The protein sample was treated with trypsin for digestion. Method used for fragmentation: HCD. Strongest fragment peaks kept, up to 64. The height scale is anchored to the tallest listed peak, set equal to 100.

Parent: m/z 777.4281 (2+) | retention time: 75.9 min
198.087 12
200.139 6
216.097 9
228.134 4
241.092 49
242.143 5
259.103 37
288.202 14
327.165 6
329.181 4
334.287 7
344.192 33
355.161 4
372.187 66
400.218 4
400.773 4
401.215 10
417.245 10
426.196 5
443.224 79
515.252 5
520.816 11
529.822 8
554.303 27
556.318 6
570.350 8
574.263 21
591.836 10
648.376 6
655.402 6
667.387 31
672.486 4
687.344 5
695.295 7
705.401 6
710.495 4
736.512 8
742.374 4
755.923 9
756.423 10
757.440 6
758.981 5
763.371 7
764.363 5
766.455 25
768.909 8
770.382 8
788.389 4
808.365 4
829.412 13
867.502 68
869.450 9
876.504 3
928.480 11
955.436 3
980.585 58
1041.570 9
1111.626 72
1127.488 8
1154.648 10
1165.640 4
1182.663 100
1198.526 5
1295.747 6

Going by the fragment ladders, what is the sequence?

The precursor at m/z 777.4281 with charge 2+ has a neutral mass of 1552.842 Da.

Series: y; read from: C-terminus; start: water plus a proton (19.018):
y2 288.202: +269.184 = a gap that fits L/I + R (order open)
y3 417.245: +129.043 = E
y4 554.303: +137.058 = H
y5 667.387: +113.084 = L/I
y6 766.455: +99.068 = V
y7 867.502: +101.047 = T
y8 980.585: +113.083 = L/I
y9 1111.626: +131.041 = M
y10 1182.663: +71.037 = A
y11 1295.747: +113.084 = L/I
Step from the final y ion to the whole peptide (MH+): 258.10 = a mass that would fit E + E

Starting from a proton (1.007), the b series reads from the N-terminus:
b2 259.103: +258.096 = a mass that would fit E + E
b3 372.187: +113.084 = L/I
b4 443.224: +71.037 = A
b5 574.263: +131.039 = M
b6 687.344: +113.081 = L/I
b7 788.389: +101.045 = T

Reading, N- to C-terminus: [258.096]LAMLTVLHE[269.184] (unresolved stretches are given as masses). I and L are not distinguished.

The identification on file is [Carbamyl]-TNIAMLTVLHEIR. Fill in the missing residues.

258.096 = [Carbamyl]-TN (calculated 258.096)
269.184 = IR (calculated 269.185)
Peptide mass: 1552.840 Da (calculated).

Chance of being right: 99%
Explained peaks: 200.139: int NI-CO; 228.134: int NI; 241.092: b2-H2O; 259.103: b2; 288.202: y2; 344.192: a3; 355.161: b3-NH3; 372.187: b3; 400.218: y3-NH3; 417.245: y3; 426.196: b4-NH3; 443.224: b4; 554.303: y4; 556.318: y9++; 574.263: b5; 591.836: y10++; 648.376: y11++; 667.387: y5; 687.344: b6; 705.401: y12++; 766.455: y6; 768.909: parent-NH3++; 770.382: b7-H2O; 788.389: b7; 867.502: y7; 869.450: b8-H2O; 980.585: y8; 1111.626: y9; 1165.640: y10-NH3; 1182.663: y10; 1295.747: y11